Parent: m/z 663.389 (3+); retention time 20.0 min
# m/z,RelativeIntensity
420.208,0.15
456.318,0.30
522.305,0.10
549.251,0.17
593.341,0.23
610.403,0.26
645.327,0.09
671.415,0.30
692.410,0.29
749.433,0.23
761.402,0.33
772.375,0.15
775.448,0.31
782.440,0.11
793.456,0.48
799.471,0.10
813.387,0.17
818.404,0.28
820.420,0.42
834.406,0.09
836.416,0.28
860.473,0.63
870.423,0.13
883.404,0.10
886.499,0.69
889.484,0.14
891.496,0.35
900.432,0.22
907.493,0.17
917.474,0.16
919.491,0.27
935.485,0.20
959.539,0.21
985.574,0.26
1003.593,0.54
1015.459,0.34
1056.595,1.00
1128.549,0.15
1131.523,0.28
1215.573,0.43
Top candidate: TAVIHAVTPLVSQSQPVLK (firm)
Molecular formula: C90H154N24O26
Theoretical neutral mass: 1987.1466 Da
Intensity explained: 33%
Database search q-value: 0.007
Protein's organism: Homo sapiens
Observed mass: 1987.145 Da
Specificity: one end was not made by the enzyme
Ion assignments: 456.318 -> y4 | 522.305 -> b5 | 593.341 -> b6 | 671.415 -> y6 | 692.410 -> b7 | 775.448 -> b8-H2O | 782.440 -> y7-NH3 | 793.456 -> b8 | 799.471 -> y7 | 886.499 -> y8 | 985.574 -> y9 | 1003.593 -> b10

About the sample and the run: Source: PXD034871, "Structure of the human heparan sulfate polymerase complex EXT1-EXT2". The sample originates from Homo sapiens. Purified EXT1-EXT2 complex separated by SDS-PAGE, in-gel trypsin digestion; nanoLC (Reprosil C18, 50 min gradient) coupled to Q Exactive Plus, data-dependent top-10 HCD, positive mode. Sample details: strain: FreeStyle 293-F; material: purified recombinant protein complex (EXT1-EXT2); genotype: co-expression of N-terminally truncated EXT1 and EXT2 (His-tagged, secreted); extract: in-gel trypsin digest. enzyme=trypsin.